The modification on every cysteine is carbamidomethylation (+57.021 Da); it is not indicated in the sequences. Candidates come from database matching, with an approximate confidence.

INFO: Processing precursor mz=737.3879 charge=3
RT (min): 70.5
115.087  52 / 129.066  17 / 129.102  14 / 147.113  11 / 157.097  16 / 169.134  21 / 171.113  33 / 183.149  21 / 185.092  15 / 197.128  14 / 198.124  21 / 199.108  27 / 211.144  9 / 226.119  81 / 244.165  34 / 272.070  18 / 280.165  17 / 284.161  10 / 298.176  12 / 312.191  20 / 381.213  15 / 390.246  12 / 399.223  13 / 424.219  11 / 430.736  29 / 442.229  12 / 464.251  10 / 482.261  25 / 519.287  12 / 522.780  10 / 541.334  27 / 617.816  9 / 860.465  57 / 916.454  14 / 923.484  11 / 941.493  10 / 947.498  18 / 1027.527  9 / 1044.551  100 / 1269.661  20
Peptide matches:
1. TPISTPVSGTPQPSPMIERSK - 0.99
Modified residues: none; Error: +0.3 ppm; Explained intensity: 80%; Backbone bonds with an ion: 10 of 20; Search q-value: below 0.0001; Source protein: BAR/IMD domain-containing adapter protein 2-like 1 (Baiap2l1, Q9DBJ3); Neutral mass: 2209.142 Da; Order not fixed by the main ion series: T1-P2, T5-T10, P11-Q12, P15-I17, R19-S20
Fragment assignments:
ion	m/z
y1-H2O+	129.10
y1+	147.11
int. PS-CO	157.10
int. PV-CO	169.13
a2+	171.11
int. PI-CO	183.15
int. PS	185.09
int. PV	197.13
int. PQ-CO	198.12
b2+	199.11
int. PI	211.14
int. PQ	226.12
int. PIS-H2O	280.17
int. PVS	284.16
int. PIS	298.18
b3+	312.19
b4-H2O+	381.21
y3+	390.25
b4+	399.22
int. TPQP	424.22
y7++	430.74
int. PVSGT	442.23
b5-H2O+	482.26
y4+	519.29
y9++	522.78
y7+	860.47
b10-H2O+	923.48
b10+	941.49
y8+	947.50
y9-NH3+	1027.53
y9+	1044.55
y11+	1269.66

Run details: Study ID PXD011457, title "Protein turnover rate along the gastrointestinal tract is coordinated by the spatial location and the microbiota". Sample source (organism): Mus musculus. Experimental condition: fraction: SAX fraction pH 11. Digestion: trypsin. How were the ions fragmented? By HCD.